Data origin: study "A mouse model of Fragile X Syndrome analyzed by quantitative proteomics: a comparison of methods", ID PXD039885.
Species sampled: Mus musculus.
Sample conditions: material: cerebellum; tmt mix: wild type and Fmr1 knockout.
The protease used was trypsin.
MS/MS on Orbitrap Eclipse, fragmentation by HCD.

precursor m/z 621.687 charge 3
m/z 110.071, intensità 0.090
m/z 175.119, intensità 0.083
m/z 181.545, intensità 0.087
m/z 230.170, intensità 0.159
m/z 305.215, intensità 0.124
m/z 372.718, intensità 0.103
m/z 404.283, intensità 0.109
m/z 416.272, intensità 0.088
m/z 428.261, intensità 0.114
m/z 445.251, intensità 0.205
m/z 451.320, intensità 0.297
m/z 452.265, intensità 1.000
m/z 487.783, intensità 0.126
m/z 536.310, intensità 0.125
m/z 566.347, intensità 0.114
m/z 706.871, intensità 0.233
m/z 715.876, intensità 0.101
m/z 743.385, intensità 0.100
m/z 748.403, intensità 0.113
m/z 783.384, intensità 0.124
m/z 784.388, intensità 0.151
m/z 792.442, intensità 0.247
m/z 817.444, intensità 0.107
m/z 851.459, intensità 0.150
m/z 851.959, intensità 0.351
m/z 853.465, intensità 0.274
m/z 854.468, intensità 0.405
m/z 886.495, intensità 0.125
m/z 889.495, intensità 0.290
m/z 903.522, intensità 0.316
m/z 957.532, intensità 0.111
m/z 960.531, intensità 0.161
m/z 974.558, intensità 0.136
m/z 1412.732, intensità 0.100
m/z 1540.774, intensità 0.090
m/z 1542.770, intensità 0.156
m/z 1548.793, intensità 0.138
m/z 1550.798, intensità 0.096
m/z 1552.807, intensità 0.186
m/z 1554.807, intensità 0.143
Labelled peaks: y1 at 451.320 | y2 at 566.347 | y4 at 792.442 | y5 at 889.495 | y5(2+) at 445.251 | y6 at 960.531 | b1 at 404.283 | b5 at 903.522 | b5(2+) at 452.265 | b6 at 974.558 | b6(2+) at 487.783 | b7(2+) at 536.310 | b10 at 1412.732 | b10(2+) at 706.871 | b5-NH3 at 886.495 | b6-NH3 at 957.532 | tag ion at 305.215
Assignment: (tmtpro)-VVREDAPPEDK(tmtpro)
ID confidence: 0.99
Runners-up: -
Modified residues: a TMTpro tag on the N-terminus and a TMTpro tag on K11 | Monoisotopic mass: 1862.0395 Da | Backbone bonds with an ion: 6 of 10 | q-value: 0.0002 | Source protein: Phosphatidate cytidylyltransferase 2 (Cds2, Q99L43) | Taxon: Mus musculus | Precursor neutral mass: 1862.039 Da | Residues the ladder does not order: V2-D5, P8-E9